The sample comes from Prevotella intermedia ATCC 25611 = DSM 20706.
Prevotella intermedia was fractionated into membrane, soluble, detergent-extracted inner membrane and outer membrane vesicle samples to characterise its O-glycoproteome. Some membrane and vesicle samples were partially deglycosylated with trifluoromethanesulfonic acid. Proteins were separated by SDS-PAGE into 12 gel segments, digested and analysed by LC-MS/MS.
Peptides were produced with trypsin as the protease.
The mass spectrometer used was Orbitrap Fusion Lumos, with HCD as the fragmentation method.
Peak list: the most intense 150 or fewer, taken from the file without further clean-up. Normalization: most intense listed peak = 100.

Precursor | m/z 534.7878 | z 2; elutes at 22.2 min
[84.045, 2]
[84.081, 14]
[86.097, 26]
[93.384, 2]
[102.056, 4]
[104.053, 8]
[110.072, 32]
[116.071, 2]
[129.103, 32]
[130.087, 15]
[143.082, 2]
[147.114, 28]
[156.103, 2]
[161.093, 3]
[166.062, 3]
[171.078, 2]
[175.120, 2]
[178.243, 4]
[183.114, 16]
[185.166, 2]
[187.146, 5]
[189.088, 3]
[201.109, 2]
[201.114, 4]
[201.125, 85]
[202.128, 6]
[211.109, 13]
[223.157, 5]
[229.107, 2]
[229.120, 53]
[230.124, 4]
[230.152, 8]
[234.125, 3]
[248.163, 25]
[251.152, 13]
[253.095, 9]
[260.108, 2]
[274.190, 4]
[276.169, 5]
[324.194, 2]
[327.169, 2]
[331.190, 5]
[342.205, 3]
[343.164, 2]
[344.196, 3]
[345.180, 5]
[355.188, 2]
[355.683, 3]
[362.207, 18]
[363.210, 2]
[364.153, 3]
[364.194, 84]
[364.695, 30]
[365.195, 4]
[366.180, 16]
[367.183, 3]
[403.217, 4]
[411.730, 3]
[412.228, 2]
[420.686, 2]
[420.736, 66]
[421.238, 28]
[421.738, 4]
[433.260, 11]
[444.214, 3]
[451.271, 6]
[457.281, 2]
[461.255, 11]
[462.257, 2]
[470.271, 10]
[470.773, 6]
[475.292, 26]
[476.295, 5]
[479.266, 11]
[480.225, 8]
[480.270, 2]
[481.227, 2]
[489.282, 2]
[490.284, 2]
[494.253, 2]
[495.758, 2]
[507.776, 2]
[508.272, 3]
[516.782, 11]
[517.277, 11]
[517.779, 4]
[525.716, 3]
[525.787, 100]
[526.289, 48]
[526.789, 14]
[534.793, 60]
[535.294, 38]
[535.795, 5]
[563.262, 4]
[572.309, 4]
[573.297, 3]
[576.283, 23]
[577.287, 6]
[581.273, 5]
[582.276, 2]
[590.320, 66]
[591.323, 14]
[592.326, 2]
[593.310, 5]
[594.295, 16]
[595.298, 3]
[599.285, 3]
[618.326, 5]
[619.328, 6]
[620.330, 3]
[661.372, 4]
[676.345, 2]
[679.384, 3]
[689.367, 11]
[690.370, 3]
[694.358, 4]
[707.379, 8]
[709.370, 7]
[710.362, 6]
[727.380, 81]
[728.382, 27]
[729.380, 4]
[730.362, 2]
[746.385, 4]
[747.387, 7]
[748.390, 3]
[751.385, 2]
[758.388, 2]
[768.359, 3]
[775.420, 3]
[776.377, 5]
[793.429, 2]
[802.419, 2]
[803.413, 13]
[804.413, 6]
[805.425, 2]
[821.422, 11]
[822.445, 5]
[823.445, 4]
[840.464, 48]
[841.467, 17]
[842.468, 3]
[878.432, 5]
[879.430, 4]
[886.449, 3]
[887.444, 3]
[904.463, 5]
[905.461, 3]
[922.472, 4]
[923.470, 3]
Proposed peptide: EVLHDINTK
Est. probability: 99%
Theoretical neutral mass: 1067.5611 Da
Precursor error: -0.1 ppm
Intensity explained: 85%
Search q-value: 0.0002
Order not fixed by the main ion series: none
Assignments:
ion	m/z
imm(E-H2O)	84.045
imm(K-NH3)	84.081
imm(L/I)	86.097
a1	102.056
imm(H)	110.072
y1-H2O	129.103
y1-NH3	130.087
y1	147.114
a2	201.125
a2 isotope	202.128
b2-H2O	211.109
internal LH-CO	223.157
b2	229.120
b2 isotope	230.124
y2-H2O	230.152
y2	248.163
internal LH	251.152
internal HD	253.095
b3-H2O	324.194
b3	342.205
internal DIN	343.164
y3-H2O	344.196
y3-NH3	345.180
y6-H2O++	355.188
y6-NH3++	355.683
y3	362.207
y3 isotope	363.210
y6++	364.194
y6++ isotope	364.695
y6++ 2nd isotope	365.195
internal LHD	366.180
internal LHD isotope	367.183
y7-H2O++	411.730
y7-H2O++ isotope	412.228
y7++	420.736
y7++ isotope	421.238
y7++ 2nd isotope	421.738
internal DINT	444.214
a4	451.271
y4-H2O	457.281
b4-H2O	461.255
b4-H2O isotope	462.257
y8++	470.271
y8++ isotope	470.773
y4	475.292
y4 isotope	476.295
b4	479.266
internal HDIN	480.225
b4 isotope	480.270
internal HDIN isotope	481.227
precursor-H2O++	525.787
precursor-H2O++ isotope	526.289
precursor-H2O++ 2nd isotope	526.789
precursor++	534.793
precursor++ isotope	535.294
precursor++ 2nd isotope	535.795
y5-H2O	572.309
y5-NH3	573.297
b5-H2O	576.283
b5-H2O isotope	577.287
y5	590.320
y5 isotope	591.323
y5 2nd isotope	592.326
b5	594.295
b5 isotope	595.298
a6	679.384
b6-H2O	689.367
b6-H2O isotope	690.370
b6	707.379
y6-H2O	709.370
y6	727.380
y6 isotope	728.382
y6 2nd isotope	729.380
a7	793.429
b7-H2O	803.413
b7-H2O isotope	804.413
b7	821.422
y7	840.464
y7 isotope	841.467
y7 2nd isotope	842.468
b8-H2O	904.463
b8-H2O isotope	905.461
b8	922.472
b8 isotope	923.470